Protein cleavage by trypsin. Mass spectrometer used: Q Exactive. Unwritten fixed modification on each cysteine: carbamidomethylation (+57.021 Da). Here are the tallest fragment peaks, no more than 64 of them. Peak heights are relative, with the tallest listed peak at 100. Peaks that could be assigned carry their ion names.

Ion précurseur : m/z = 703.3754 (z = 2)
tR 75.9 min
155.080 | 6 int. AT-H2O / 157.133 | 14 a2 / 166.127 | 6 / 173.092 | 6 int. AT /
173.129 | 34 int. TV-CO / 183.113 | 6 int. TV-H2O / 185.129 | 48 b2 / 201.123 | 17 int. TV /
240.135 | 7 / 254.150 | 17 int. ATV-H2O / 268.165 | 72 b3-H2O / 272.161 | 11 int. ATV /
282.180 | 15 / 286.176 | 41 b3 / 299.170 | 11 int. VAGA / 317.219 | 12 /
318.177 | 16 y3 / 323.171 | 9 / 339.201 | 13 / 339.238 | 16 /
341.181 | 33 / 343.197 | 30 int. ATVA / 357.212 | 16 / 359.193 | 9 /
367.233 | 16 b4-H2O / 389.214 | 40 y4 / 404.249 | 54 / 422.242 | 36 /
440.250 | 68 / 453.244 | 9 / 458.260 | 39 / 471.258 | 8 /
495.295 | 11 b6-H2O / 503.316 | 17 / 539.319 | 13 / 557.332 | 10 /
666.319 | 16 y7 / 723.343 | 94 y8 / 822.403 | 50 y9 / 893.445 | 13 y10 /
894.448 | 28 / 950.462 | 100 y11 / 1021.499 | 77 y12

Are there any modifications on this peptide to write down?
No, none.

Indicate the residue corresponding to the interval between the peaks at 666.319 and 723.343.
The match is glycine (G): gap 57.024, residue mass 57.021.

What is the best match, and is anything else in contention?
IATVAGAVGGGYAGNK (confidence 0.99)

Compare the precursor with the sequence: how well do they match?
Error in ppm: +0.1 (calculated m/z 703.3753).

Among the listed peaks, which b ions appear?
b2 and b3.